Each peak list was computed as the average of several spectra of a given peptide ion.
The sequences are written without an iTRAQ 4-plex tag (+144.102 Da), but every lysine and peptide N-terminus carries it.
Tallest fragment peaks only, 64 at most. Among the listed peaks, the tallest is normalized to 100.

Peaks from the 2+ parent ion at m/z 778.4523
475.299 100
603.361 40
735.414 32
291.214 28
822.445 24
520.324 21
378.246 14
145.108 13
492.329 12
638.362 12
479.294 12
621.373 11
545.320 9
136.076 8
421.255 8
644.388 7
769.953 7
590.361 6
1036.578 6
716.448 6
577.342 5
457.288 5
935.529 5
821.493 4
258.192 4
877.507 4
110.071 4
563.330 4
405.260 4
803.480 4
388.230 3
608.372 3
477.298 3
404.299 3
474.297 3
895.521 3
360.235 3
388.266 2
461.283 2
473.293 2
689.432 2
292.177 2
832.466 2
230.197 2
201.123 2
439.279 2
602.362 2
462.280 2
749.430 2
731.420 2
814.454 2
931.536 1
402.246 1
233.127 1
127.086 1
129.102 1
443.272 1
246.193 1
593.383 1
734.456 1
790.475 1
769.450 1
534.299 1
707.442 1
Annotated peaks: 475.30 y3, 603.36 b4-H2O, 735.41 y5, 291.21 y1, 822.45 y6, 520.32 b3, 378.25 y2, 145.11 whole tag, 492.33 a3, 638.36 y4, 621.37 b4, 136.08 Y immonium, 421.26 b2, 1036.58 y8, 716.45 b5-H2O, 457.29 y3-H2O, 935.53 y7, 821.49 b6, 258.19 b1, 803.48 b6-H2O, 360.24 y2-H2O, 230.20 a1, 201.12 internal VT, 593.38 a4, 734.46 b5, 769.45 p-H2O^2
Putative IDs:
1) IYVTISPYPSK - 0.99
Mods: only the fixed ones
Bonds covered: 10 of 10
Residues whose order the peaks leave open: none

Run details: The sample was prepared from Plasmodium falciparum. The spectra were recorded with HCD fragmentation.